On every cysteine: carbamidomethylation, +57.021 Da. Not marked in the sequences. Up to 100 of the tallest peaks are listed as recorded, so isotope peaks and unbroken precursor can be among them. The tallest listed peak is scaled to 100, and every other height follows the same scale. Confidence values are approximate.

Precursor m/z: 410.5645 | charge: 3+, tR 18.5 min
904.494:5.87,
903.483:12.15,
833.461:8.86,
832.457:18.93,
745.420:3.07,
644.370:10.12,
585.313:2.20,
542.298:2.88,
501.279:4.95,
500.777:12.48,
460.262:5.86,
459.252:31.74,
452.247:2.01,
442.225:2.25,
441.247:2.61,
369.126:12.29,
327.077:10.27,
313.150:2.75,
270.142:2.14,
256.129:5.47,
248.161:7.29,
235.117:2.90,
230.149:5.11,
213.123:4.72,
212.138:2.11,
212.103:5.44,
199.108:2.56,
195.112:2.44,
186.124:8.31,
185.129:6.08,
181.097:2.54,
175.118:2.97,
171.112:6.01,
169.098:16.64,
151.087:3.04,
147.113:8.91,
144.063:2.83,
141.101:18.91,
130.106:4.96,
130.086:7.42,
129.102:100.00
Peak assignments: 129.102 y1-18 | 459.252 y4 | 832.457 y8 | 500.777 y10^2 | 903.483 y9 | 644.370 y6 | 147.113 y1 | 833.461 y8 iso1 | 130.086 y1-17 | 248.161 y2 | 904.494 y9 iso1 | 256.129 int PAS | 230.149 b2 | 130.106 y1-18 iso1 | 501.279 y10^2 iso1 | 213.123 b2-17 | 745.420 y7 | 542.298 b11^2 | 313.150 int PNT | 441.247 y4-18 | 442.225 y4-17 | 270.142 int TPA | 212.138 b2-18 | 452.247 y9^2
Possible sequences:
* KTPASTGKPNTK 0.99
Modified residues: none
Chemical formula: C52H92N16O18
Theoretical neutral mass: 1228.6776 Da
Matched intensity: 71%
Species: Rattus norvegicus
Precursor neutral mass: 1228.672 Da

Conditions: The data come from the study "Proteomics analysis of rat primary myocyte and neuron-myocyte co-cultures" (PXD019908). Species sampled: Rattus norvegicus. The study asks how sympathetic neurons affect cardiomyocyte network dynamics and conduction, using neonatal rat cardiomyocyte monocultures and sympathetic stellate neuron–cardiomyocyte co-cultures. Label-free proteomics compared co-cultures with myocyte monocultures. Only the co-culture runs are in this set. The digest was prepared with trypsin. MS instrument: Q Exactive.